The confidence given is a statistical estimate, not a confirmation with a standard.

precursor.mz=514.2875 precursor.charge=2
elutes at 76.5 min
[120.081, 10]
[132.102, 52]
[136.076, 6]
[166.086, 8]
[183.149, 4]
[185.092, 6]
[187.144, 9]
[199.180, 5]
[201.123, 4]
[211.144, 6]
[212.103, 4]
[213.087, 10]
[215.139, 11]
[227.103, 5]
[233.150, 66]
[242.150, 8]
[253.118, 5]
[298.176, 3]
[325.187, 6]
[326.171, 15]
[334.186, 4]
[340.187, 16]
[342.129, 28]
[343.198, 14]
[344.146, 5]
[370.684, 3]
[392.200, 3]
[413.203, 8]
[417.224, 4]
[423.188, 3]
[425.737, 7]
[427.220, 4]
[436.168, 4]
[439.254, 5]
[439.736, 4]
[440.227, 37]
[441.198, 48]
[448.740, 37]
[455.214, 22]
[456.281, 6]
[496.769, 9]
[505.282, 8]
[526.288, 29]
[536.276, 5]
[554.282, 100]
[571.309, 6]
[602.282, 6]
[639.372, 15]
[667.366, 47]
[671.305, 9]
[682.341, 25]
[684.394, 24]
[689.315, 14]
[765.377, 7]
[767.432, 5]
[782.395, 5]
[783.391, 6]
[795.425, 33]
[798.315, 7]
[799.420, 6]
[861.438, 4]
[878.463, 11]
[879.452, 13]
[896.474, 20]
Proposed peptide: IPDEVLQTL, probability 98%
Error: +0.7 ppm; Matched intensity: 71%; Cleavages seen: 7 of 8; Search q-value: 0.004; Source protein: Zinc finger protein 148 (ZNF148, Q9UQR1); Protein positions: 536-544; Species: Homo sapiens; Order not shown by the fragments: I1-P2
Explained peaks: 132.102 is y_1 | 233.150 is y_2 | 211.144 is b_2 | 326.171 is b_3 | 455.214 is b_4 | 554.282 is b_5 | 667.366 is b_6 | 795.425 is b_7 | 896.474 is b_8 | 215.139 is y_2-H2O | 343.198 is y_3-H2O | 456.281 is y_4-H2O | 684.394 is y_6-H2O | 799.420 is y_7-H2O | 536.276 is b_5-H2O | 878.463 is b_8-H2O | 879.452 is b_8-NH3 | 183.149 is a_2 | 298.176 is a_3 | 427.220 is a_4 | 526.288 is a_5 | 639.372 is a_6 | 767.432 is a_7 | 505.282 is parent-H2O++ | 185.092 is internal PD-CO | 213.087 is internal PD | 242.150 is internal LQ | 342.129 is internal PDE | 344.146 is internal DEV | 441.198 is internal PDEV | 682.341 is internal PDEVLQ

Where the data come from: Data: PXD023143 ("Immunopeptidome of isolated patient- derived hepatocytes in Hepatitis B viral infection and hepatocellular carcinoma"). Species of origin: Homo sapiens. Sample conditions: extract: HLA-I bound peptides (immunoprecipitation). The analysis was done without digesting the sample with a protease. Tandem mass spectra were obtained on Orbitrap Fusion Lumos by means of HCD fragmentation.